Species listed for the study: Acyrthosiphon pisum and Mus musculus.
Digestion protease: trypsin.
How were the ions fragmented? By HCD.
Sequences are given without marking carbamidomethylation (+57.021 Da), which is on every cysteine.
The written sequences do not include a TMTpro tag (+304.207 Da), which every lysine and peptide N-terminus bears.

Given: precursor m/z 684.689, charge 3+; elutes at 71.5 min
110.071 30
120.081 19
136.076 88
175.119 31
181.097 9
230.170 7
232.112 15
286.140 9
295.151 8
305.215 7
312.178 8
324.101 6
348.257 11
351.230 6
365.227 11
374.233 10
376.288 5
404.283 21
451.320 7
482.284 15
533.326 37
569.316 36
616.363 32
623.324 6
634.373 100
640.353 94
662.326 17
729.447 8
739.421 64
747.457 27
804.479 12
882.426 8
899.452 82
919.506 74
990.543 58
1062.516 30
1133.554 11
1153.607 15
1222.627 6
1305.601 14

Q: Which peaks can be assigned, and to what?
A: 175.119 -> y1 +R | 312.178 -> y2 +H | 482.284 -> y4 +GL | 569.316 -> y5 +S | 640.353 -> y6 +A | 739.421 -> y7 +V | 899.452 -> y8 +C | 1062.516 -> y9 +Y | 1133.554 -> y10 +A | 1305.601 -> y12 +GD | 404.283 -> b1 +V | 533.326 -> b2 +E | 634.373 -> b3 +T | 747.457 -> b4 +I | 804.479 -> b5 +G | 919.506 -> b6 +D | 990.543 -> b7 +A | 1153.607 -> b8 +Y | 295.151 -> y2-NH3 | 623.324 -> y6-NH3 | 882.426 -> y8-NH3 | 616.363 -> b3-H2O | 729.447 -> b4-H2O | 376.288 -> a1 | 286.140 -> int(IGD) | 324.101 -> int(YC) | 110.071 -> imm H | 136.076 -> imm Y | 305.215 -> whole tag

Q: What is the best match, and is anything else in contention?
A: VETIGDAYCVASGLHR 99%

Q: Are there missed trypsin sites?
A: Missed sites: 0.

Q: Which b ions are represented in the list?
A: b1, b2, b3, b4, b5, b6, b7 and b8.

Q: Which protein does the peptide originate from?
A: Guanylate cyclase soluble subunit alpha-2 (Gucy1a2, F8VQK3, Mus musculus), residues 563 to 578.